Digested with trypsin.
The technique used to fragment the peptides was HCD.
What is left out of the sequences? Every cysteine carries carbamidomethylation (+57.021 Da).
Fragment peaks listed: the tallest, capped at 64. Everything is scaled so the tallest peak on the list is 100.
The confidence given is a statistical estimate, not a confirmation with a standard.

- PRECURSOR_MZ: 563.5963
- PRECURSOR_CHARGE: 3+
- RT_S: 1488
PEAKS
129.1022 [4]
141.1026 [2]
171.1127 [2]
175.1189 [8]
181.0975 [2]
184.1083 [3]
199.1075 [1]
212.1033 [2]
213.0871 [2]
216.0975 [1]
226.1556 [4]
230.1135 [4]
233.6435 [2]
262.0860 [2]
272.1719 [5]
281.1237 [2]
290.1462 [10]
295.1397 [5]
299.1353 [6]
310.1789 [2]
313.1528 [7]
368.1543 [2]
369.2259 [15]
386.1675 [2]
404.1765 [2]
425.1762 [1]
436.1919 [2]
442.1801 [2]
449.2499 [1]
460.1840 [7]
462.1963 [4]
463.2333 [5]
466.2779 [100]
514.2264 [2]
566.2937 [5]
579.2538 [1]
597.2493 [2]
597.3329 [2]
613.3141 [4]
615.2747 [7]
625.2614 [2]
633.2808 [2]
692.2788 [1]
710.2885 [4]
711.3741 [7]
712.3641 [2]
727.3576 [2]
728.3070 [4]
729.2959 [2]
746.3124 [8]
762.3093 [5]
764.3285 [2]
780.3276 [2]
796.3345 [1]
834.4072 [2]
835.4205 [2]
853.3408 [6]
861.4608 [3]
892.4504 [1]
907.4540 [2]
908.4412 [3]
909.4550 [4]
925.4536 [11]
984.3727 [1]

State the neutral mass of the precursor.
Result 1687.767 Da; calc: (m/z − 1.00728) × 3.

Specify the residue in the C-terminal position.
Arginine, i.e. R.

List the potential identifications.
AGTSSQTMPTNM[+15.9949]PPPR
Estimated probability: 0.99
Not ruled out: none close

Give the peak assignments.
- 175.1189: y1
- 272.1719: y2
- 369.2259: y3
- 466.2779: y4
- 233.6435: y4++
- 613.3141: y5
- 727.3576: y6
- 925.4536: y8
- 463.2333: y8++
- 230.1135: b3
- 404.1765: b5
- 633.2808: b7
- 764.3285: b8
- 449.2499: y4-NH3
- 861.4608: y8-CH4SO
- 907.4540: y8-H2O
- 908.4412: y8-NH3
- 212.1033: b3-H2O
- 299.1353: b4-H2O
- 386.1675: b5-H2O
- 514.2264: b6-H2O
- 615.2747: b7-H2O
- 746.3124: b8-H2O
- 171.1127: int PT-CO
- 181.0975: int PT-H2O
- 199.1075: int PT
- 216.0975: int SQ
- 262.0860: int NM[+15.9949]
- 295.1397: int PTN-H2O
- 313.1528: int PTN
- 460.1840: int PTNM[+15.9949]

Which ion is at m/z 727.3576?
m/z 727.3576 corresponds to y6, i.e. the last 6 residues (NMPPPR), charge 1+.

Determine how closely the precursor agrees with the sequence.
The error is +0.8 ppm, given a calculated m/z of 563.5959.

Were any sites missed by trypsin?
Missed cleavages: none.